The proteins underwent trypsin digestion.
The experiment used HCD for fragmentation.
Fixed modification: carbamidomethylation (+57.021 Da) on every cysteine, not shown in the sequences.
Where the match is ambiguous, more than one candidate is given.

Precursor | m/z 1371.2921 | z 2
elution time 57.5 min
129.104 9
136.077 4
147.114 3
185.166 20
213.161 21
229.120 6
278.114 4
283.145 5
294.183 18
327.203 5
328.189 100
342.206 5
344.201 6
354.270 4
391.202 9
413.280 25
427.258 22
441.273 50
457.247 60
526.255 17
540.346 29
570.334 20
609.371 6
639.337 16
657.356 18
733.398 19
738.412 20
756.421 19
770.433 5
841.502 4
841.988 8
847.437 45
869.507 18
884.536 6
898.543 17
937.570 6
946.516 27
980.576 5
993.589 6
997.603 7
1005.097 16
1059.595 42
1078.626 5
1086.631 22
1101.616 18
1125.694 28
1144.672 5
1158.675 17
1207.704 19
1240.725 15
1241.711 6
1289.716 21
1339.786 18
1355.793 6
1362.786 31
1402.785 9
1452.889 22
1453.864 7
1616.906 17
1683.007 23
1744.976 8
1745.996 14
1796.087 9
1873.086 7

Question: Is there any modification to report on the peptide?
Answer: No reportable modification.

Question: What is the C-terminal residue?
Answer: The residue is lysine (K).

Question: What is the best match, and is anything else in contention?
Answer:
* IVDLVSELKKDVLMVLVNYIYFK 99%

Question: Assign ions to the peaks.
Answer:
328.189 b3
457.247 y3
441.273 b4
847.437 y6
1059.595 y8
1362.786 prec-17^2+
540.346 b5
1125.694 b10
946.516 y7
413.280 a4
1683.007 b15
427.258 internal VDLV
1086.631 b19^2+
1452.889 b13
1289.716 y10
213.161 b2
570.334 y4
185.166 a2
738.412 b7-18
1207.704 y20^2+
733.398 y5
756.421 b7
294.183 y2
1339.786 b12
1101.616 y18^2+
869.507 b8
1616.906 y13
898.543 b16^2+
1158.675 y9
1005.097 b18^2+
1240.725 b11
391.202 internal NYI
1402.785 y11
1796.087 b16
129.104 y1-18
841.988 b15^2+
1744.976 y14
1873.086 y15
997.603 b9
344.201 internal VLM
993.589 y16^2+
609.371 b6-18
229.120 internal DL
980.576 b9-17
327.203 internal LVN
278.114 internal NY
136.077 immonium Y
147.114 y1